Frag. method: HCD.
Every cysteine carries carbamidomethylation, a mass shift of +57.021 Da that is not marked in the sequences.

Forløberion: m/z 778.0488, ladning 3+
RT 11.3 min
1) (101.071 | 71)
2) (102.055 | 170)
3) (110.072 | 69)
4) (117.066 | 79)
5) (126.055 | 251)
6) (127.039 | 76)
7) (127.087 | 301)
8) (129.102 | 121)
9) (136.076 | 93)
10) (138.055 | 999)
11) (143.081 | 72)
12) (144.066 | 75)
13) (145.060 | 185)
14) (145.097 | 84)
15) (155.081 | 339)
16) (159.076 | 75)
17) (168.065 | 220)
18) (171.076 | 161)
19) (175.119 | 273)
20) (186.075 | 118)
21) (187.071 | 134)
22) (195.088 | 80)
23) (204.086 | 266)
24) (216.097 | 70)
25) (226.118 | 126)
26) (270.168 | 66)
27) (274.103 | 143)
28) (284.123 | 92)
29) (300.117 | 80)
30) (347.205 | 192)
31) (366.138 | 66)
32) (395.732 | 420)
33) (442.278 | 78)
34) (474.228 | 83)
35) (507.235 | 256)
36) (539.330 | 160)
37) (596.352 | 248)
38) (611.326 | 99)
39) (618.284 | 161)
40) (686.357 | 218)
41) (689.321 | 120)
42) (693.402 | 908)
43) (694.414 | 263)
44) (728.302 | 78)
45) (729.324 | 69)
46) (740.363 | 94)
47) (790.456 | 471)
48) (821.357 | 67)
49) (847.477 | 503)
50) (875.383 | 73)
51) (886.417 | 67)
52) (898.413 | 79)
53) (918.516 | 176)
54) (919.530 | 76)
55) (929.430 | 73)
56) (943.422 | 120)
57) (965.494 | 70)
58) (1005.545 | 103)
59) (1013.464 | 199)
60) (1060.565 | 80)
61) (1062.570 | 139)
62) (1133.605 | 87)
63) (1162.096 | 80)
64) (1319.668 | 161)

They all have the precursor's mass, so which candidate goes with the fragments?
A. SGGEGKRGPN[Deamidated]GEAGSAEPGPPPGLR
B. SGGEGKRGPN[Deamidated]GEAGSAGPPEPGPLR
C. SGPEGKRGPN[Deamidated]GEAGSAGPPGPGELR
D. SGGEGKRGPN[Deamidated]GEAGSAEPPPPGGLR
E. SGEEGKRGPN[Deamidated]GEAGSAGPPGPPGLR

Option: E; peptide: SGEEGKRGPN[Deamidated]GEAGSAGPPGPPGLR. b and y ion matches: 9 for A, 5 for B, 2 for C, 7 for D and 20 for E.

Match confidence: confident
Explained peaks: imm. E = 102.055; a2 = 117.066; GP-28 internal = 127.087; b2 = 145.060; GP internal = 155.081; SA internal = 159.076; y1 = 175.119; GE internal = 187.071; AGS internal = 216.097; AGP internal = 226.118; y5^2 = 270.168; b3 = 274.103; y7^2 = 347.205; y8^2 = 395.732; y4 = 442.278; b10^2 = 507.235; y5 = 539.330; y6 = 596.352; y7 = 693.402; y8 = 790.456; y9 = 847.477; y10 = 918.516; y21^2 = 965.494; y11 = 1005.545; b10 = 1013.464; y12 = 1062.570; y13 = 1133.605; y15 = 1319.668